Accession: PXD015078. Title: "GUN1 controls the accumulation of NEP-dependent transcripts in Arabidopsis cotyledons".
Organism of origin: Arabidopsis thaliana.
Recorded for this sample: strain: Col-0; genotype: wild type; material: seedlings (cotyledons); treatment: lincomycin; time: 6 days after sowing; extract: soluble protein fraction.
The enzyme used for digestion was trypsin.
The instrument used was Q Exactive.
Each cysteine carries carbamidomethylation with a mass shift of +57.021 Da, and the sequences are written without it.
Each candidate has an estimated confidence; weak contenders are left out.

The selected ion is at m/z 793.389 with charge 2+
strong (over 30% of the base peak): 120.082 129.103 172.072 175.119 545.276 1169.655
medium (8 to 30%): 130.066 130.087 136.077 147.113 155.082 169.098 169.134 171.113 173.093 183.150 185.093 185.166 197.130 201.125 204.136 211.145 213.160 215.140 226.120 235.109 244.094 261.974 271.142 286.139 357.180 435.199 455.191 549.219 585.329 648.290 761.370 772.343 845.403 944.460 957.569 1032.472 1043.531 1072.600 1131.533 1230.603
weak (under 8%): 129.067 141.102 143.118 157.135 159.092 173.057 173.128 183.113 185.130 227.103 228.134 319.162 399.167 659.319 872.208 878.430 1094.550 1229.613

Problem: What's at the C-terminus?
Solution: K (lysine).

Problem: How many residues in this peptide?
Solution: 14 residues in total.

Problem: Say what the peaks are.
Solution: y1 at 147.113, y4 at 545.276, y5 at 659.319, y6 at 845.403, y7 at 944.460, y8 at 1043.531, y10 at 1229.613, b2 at 173.057, b3 at 286.139, b4 at 357.180, y1-18 at 129.103, y1-17 at 130.087, W immonium at 159.092

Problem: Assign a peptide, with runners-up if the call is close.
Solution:
* DGLADAVVWNPWDK (prob. 0.99)

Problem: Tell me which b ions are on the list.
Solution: b2, b3 and b4.

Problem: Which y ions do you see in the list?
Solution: y1, y4, y5, y6, y7, y8 and y10.